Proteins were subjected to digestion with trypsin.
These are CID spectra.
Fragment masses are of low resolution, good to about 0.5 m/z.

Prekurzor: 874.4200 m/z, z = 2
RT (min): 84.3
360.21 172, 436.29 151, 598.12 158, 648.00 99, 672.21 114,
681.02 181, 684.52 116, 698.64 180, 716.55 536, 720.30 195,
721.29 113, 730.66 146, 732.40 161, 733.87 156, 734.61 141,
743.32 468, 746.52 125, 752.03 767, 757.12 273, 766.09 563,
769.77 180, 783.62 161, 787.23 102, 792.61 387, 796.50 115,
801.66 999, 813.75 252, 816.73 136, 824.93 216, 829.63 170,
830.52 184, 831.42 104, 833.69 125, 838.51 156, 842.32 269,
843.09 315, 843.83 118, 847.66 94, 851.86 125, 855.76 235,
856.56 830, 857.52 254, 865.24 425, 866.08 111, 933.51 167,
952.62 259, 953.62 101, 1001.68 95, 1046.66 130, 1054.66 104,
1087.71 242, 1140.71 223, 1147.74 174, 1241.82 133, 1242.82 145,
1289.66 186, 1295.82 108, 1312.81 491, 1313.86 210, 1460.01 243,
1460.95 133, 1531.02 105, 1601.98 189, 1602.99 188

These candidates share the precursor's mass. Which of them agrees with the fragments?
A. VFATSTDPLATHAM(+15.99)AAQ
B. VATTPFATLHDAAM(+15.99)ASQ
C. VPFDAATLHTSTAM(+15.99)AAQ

C

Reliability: 99%
Labelled peaks: y4+ at 436.29, b7-H2O+ at 684.52, b14++ at 730.66, b15++ at 766.09, y8+ at 796.50, b16++ at 801.66, y16++ at 824.93, prec-H2O++ at 865.24, y9+ at 933.51, b9+ at 952.62, b9+ iso1 at 953.62, y10+ at 1046.66, b11+ at 1140.71, y11+ at 1147.74, b12+ at 1241.82, y13+ at 1289.66, b13+ at 1312.81, b13+ iso1 at 1313.86, b14+ at 1460.01, b14+ iso1 at 1460.95, b15+ at 1531.02, b16+ at 1601.98, b16+ iso1 at 1602.99